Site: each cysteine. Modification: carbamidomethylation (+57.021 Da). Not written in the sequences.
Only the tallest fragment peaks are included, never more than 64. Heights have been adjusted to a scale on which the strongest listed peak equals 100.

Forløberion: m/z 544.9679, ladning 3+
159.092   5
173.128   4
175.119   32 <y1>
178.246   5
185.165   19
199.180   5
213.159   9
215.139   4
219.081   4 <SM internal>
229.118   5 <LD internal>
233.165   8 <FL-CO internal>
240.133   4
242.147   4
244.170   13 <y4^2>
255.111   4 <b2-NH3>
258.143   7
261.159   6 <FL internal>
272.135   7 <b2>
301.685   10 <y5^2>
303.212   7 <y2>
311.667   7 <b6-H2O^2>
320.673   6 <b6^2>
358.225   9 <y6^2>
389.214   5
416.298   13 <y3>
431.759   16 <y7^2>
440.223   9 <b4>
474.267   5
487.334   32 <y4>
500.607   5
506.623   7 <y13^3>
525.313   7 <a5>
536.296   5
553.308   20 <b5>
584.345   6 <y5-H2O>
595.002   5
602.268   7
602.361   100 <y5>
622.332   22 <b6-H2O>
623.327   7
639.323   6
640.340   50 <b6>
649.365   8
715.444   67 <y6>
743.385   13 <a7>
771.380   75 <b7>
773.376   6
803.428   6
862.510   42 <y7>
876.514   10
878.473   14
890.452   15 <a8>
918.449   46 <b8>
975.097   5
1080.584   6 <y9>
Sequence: DRPALSMFLDALKR
Est. probability: 99%
Elemental formula: C72H121N21O20S
Calculated mass: 1631.8817 Da
Bonds covered: 12 of 13
Neutral mass: 1631.882 Da
Order not fixed by the main ion series: P3-A4

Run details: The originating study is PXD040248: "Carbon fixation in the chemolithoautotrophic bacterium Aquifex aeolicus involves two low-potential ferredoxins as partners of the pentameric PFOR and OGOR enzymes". The sample derives from Aquifex aeolicus. Recorded for this sample: strain: VF5; material: cells; medium: SME mineral medium with H2/CO2 and thiosulfate; time: late exponential phase; extract: soluble fraction. Proteins were cut into peptides with trypsin. Mass spectrometer: Q Exactive. Fragmentation method: HCD.